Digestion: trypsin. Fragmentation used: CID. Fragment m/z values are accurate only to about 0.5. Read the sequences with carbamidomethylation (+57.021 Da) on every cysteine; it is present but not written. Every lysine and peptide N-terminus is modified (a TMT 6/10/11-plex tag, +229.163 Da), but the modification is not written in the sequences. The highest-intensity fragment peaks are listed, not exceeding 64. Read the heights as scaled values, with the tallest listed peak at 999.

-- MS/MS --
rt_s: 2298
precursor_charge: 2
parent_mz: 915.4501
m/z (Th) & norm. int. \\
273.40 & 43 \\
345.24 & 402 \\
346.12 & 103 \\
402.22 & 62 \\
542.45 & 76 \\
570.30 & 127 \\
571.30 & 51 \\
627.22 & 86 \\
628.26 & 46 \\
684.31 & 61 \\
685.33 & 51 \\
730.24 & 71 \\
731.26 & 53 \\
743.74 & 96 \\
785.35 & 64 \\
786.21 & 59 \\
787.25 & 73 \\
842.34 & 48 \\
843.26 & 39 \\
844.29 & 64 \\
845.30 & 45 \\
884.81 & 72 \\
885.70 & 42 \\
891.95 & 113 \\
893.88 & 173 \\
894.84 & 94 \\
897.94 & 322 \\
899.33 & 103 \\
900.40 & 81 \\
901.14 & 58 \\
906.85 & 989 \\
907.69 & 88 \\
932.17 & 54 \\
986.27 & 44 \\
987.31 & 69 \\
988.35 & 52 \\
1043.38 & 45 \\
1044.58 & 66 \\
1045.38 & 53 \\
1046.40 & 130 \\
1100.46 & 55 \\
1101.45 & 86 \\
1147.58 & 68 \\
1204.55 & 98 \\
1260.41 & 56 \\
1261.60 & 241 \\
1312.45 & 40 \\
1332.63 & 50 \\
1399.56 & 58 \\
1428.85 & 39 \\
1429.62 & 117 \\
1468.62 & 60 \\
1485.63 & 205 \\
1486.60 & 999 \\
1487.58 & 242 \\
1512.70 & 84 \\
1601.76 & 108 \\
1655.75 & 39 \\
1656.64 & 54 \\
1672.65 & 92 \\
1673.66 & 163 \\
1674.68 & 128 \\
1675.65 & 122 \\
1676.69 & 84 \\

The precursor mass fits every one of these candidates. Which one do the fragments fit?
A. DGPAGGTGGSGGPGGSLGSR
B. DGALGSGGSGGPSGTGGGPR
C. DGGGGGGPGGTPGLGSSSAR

A, which is DGPAGGTGGSGGPGGSLGSR.

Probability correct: 99%
What each peak is:
ion	m/z
prec-18^2	906.85
b1	345.24
y19	1485.63
b4	570.30
b9	899.33
y19^2	743.74
b5	627.22
y9	787.25
y8	730.24
b7	785.35
y10	844.29
b2	402.22
b6	684.31
y19-17	1468.62
y16	1260.41
b12	1100.46
b4 iso1	571.30
b8	842.34
b5 iso1	628.26
b11	1043.38
y10 iso1	845.30
b10	986.27
b19	1655.75